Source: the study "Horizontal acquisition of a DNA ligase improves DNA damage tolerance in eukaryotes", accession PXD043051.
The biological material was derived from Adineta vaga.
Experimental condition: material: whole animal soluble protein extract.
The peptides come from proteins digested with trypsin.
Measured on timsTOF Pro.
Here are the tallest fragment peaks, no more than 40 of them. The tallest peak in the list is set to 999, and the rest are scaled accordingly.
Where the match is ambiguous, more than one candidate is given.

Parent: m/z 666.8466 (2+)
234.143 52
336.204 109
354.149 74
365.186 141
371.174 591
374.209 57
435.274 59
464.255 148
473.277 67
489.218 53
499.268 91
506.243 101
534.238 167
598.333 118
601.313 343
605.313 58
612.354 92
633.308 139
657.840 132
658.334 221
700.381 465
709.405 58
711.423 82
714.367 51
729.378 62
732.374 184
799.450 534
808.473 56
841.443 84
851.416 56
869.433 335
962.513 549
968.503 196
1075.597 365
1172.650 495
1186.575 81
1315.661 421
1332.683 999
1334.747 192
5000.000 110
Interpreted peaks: 234.143: y2; 336.204: internal VVH; 365.186: y3; 371.174: b3; 374.209: internal PLY; 435.274: internal VVHV; 464.255: y4; 473.277: internal PLYV; 499.268: internal YVVH; 506.243: a4; 534.238: b4; 601.313: y5; 605.313: a5; 633.308: b5; 657.840: precursor-H2O^2+; 658.334: precursor-NH3^2+; 700.381: y6; 709.405: internal PLYVVH; 714.367: b6-H2O; 732.374: b6; 799.450: y7; 841.443: a7; 851.416: b7-H2O; 869.433: b7; 962.513: y8; 968.503: b8; 1075.597: y9; 1172.650: y10; 1186.575: b10; 1332.683: precursor
Rank 1: C(cam)PLYVVHVMSK
Reliability: 0.99
Alternatives: none in contention
Modified residues: carbamidomethylation on C1; Calculated mass: 1331.6730 Da; Precursor error: +4.2 ppm; Matched intensity: 85%; Bonds covered: 10 of 10; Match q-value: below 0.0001; Neutral mass: 1331.679 Da